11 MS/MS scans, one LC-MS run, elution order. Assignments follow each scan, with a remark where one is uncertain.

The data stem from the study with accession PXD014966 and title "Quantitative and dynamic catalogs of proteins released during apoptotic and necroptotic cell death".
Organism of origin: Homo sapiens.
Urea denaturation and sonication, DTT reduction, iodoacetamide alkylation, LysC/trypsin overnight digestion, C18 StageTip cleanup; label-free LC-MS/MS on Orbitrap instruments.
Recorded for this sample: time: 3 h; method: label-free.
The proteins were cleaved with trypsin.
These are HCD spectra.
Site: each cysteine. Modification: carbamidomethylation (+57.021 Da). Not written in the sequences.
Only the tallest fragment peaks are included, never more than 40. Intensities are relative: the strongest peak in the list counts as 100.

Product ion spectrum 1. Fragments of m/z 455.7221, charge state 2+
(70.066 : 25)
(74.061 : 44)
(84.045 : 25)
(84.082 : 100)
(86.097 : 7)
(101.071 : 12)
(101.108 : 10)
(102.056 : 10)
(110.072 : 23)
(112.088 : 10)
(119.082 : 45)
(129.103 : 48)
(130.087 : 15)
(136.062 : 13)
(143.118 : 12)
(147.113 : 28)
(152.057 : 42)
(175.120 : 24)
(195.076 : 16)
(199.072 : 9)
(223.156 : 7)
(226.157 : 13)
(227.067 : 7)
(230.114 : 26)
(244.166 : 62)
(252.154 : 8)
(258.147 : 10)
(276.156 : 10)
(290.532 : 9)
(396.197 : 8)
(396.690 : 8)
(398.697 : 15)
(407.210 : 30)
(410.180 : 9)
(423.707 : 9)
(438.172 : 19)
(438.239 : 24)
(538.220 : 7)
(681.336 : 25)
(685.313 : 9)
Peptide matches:
* TQNEGHPK, 98%
Ions assigned:
70.066 → Imm-P
74.061 → a1
84.045 → Imm-E-18
84.082 → Imm-K-17
101.071 → Imm-Q
101.108 → Imm-K
102.056 → Imm-E
110.072 → Imm-H
129.103 → y1-18
130.087 → y1-17
147.113 → y1
226.157 → y2-18
230.114 → b2
244.166 → y2
396.197 → y7-18^2+
396.690 → y7-17^2+
438.172 → int NEGH
681.336 → y6

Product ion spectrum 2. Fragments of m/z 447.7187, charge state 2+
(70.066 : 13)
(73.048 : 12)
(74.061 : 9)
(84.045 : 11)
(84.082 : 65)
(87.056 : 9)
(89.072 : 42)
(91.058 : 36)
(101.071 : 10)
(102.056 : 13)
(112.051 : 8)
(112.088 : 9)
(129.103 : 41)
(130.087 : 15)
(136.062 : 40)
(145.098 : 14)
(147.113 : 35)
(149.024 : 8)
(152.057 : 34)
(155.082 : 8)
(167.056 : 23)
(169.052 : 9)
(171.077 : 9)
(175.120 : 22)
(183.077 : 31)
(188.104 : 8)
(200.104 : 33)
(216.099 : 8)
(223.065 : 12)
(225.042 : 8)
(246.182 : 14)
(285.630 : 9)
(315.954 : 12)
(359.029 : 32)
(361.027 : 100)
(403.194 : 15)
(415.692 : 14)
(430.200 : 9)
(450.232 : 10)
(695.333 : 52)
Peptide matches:
* AQGSTSSTR, 90%
Ions assigned:
74.061 → Imm-T
84.045 → Imm-Q-17
101.071 → Imm-Q
112.088 → Imm-R-17
175.120 → y1
183.077 → b2-17
200.104 → b2
403.194 → y8-18^2+
450.232 → y4
695.333 → y7

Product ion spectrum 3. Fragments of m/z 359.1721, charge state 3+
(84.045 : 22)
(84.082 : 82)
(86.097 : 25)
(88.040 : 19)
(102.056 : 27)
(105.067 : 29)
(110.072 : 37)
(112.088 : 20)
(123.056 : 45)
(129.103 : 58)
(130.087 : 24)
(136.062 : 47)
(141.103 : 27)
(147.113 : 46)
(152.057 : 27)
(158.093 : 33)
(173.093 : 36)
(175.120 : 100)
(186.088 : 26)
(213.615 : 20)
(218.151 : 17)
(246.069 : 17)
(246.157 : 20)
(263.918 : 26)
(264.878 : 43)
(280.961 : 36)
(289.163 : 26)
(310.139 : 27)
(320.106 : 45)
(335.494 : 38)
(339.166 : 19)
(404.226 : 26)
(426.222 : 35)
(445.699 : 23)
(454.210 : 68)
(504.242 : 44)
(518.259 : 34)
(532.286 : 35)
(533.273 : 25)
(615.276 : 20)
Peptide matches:
* APTENHHNR, 99%
Ions assigned:
84.045 → Imm-E-18
102.056 → Imm-E
110.072 → Imm-H
112.088 → Imm-R-17
141.103 → a2
158.093 → y1-17
175.120 → y1
213.615 → y3^2+
289.163 → y2
335.494 → y8^3+
339.166 → y5^2+
426.222 → y3
445.699 → y7-17^2+
454.210 → y7^2+

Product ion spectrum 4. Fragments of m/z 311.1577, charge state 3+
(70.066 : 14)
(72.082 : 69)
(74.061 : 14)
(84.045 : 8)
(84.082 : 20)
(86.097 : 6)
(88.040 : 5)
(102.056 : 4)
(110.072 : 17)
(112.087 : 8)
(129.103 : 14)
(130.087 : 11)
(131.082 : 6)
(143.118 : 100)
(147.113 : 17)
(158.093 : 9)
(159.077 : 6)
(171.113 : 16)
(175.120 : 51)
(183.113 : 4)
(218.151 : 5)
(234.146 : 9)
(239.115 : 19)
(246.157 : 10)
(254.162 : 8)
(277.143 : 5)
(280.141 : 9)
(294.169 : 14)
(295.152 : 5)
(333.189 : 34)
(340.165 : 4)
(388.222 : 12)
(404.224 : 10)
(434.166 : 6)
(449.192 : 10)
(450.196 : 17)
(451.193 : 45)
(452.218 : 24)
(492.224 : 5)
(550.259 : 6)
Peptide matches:
* THTTSASAR, 99%
Ions assigned:
74.061 → a1
110.072 → Imm-H
112.087 → Imm-R-17
158.093 → y1-17
175.120 → y1
239.115 → b2
246.157 → y2
333.189 → y3
340.165 → b3
404.224 → y4

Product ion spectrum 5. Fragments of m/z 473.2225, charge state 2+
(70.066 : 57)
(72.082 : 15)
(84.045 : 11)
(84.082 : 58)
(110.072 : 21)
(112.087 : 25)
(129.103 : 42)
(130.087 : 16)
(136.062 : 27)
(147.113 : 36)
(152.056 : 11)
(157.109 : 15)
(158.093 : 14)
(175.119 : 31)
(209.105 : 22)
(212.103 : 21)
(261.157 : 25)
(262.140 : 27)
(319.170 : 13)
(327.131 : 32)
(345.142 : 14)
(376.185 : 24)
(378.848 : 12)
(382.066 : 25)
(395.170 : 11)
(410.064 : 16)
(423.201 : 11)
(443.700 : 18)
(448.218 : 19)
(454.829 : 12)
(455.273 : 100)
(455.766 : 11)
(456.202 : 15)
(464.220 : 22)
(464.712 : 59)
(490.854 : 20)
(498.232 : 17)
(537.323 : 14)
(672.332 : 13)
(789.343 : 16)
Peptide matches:
* RPEDESGR, 98%
Ions assigned:
70.066 → Imm-P
84.045 → Imm-E-18
112.087 → Imm-R-17
157.109 → y1-18
158.093 → y1-17
175.119 → y1
319.170 → y3
395.170 → y7^2+
448.218 → y4
464.220 → p-18^2+
464.712 → p-17^2+
498.232 → b4
789.343 → y7

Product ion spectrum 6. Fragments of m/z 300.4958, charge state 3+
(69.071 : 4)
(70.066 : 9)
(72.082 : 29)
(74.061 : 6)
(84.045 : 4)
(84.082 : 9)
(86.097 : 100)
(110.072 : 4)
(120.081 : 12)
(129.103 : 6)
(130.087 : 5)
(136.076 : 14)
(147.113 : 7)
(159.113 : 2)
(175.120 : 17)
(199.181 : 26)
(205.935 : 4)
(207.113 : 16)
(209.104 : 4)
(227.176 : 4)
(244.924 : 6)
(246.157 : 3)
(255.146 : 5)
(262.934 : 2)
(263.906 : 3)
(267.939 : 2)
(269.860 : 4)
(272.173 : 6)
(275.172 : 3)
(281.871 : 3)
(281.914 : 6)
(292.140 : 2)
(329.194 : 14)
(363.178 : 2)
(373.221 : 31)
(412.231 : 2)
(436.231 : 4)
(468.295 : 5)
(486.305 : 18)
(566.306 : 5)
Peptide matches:
* TPRGPSER, 65%
Ions assigned:
70.066 → Imm-P
74.061 → a1
84.045 → Imm-E-18
175.120 → y1
255.146 → b5^2+
363.178 → b7^2+
412.231 → b4

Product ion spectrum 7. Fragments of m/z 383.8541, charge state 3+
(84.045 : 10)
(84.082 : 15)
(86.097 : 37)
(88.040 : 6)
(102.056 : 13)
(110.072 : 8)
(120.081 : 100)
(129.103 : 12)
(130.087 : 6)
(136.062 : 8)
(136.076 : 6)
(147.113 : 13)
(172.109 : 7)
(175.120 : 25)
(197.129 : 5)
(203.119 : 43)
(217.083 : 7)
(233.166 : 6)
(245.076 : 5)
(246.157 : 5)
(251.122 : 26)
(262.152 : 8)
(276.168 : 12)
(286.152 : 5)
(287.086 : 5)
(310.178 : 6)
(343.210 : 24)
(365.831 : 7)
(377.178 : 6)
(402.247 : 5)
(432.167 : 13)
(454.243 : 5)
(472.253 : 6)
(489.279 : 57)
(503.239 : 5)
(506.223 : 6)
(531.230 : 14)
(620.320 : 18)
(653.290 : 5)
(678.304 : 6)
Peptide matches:
* CRDVFEPAR, 99%
Ions assigned:
84.045 → Imm-E-18
88.040 → Imm-D
102.056 → Imm-E
120.081 → Imm-F
172.109 → y3^2+
175.120 → y1
246.157 → y2
343.210 → y3
432.167 → b3
454.243 → y4-18
472.253 → y4
503.239 → a4
531.230 → b4
678.304 → b5

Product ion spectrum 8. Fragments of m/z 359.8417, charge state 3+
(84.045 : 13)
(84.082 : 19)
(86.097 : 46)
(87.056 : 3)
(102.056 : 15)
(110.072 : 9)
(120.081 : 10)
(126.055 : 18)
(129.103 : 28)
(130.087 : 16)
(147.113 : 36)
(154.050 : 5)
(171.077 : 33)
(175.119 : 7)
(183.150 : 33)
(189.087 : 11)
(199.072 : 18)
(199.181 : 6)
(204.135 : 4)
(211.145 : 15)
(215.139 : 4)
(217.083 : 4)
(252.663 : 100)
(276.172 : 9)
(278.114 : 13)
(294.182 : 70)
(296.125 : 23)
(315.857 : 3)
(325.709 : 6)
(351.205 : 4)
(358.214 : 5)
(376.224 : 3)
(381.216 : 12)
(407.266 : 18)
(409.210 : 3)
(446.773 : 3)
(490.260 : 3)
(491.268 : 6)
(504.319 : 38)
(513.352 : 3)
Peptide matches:
* SSGHNPFFGK, 90%
Ions assigned:
84.082 → Imm-K-17
87.056 → Imm-N
110.072 → Imm-H
120.081 → Imm-F
129.103 → y1-18
130.087 → y1-17
147.113 → y1
204.135 → y2
351.205 → y3

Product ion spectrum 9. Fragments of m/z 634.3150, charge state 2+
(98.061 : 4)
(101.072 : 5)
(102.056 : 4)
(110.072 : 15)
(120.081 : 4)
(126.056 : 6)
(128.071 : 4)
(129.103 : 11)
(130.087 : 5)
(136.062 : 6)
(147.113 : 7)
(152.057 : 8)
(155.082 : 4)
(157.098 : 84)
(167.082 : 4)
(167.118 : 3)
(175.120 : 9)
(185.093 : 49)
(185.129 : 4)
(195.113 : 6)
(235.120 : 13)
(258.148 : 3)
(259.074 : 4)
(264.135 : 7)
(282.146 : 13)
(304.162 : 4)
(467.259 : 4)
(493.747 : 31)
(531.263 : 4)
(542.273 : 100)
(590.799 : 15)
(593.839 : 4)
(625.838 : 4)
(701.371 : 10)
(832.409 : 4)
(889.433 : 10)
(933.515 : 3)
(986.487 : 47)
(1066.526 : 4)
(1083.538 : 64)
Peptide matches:
* SPPPGMGLNQNR, 99%
Ions assigned:
101.072 → Imm-Q
155.082 → int PG
157.098 → a2
167.082 → b2-18
167.118 → int PP-28
175.120 → y1
185.093 → b2
195.113 → int PP
264.135 → b3-18
282.146 → b3
493.747 → y9^2+
531.263 → y4
542.273 → y10^2+
590.799 → y11^2+
701.371 → y6
832.409 → y7
889.433 → y8
986.487 → y9
1083.538 → y10

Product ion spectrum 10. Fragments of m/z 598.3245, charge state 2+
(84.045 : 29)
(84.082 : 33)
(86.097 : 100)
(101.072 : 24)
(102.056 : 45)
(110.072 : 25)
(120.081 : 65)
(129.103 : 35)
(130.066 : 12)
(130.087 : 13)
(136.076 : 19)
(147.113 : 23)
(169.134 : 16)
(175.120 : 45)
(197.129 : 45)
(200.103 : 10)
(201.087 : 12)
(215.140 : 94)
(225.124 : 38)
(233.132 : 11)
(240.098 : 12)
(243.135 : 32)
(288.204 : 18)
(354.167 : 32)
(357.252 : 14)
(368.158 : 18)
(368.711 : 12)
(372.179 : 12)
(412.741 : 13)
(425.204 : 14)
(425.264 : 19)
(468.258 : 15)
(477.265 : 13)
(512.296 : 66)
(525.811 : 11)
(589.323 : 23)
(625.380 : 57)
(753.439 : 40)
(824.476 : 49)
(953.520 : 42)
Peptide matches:
* ELEAQLSHLR, 99%
Ions assigned:
84.045 → Imm-E-18
86.097 → Imm-L/I
101.072 → Imm-Q
102.056 → a1
110.072 → Imm-H
175.120 → y1
200.103 → int AQ
201.087 → int EA
215.140 → a2
225.124 → b2-18
243.135 → b2
288.204 → y2
354.167 → b3-18
368.711 → y6-17^2+
372.179 → b3
412.741 → y7^2+
425.204 → b4-18
425.264 → y3
468.258 → y8-18^2+
477.265 → y8^2+
512.296 → y4
589.323 → p-18^2+
625.380 → y5
753.439 → y6
824.476 → y7
953.520 → y8

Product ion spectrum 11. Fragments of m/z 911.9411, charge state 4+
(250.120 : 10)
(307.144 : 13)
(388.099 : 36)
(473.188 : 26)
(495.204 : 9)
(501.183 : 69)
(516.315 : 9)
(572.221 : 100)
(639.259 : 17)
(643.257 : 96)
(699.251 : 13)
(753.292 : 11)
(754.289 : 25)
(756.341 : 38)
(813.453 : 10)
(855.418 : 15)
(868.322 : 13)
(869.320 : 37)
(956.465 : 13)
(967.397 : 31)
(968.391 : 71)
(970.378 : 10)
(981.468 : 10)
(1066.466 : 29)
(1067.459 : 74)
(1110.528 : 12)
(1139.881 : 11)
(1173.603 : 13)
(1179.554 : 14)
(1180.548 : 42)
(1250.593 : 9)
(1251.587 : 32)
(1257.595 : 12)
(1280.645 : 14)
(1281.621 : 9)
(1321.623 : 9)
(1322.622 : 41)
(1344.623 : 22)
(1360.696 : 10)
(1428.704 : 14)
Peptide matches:
* VQGSCEGAHPHLLLSFPYGHLSFGFM(+15.99)QDLQQK, 60%
Ions assigned:
516.315 → y4
643.257 → b6-18
956.465 → y16^2+
1110.528 → y9
1139.881 → y30^3+
1257.595 → y10
1344.623 → y11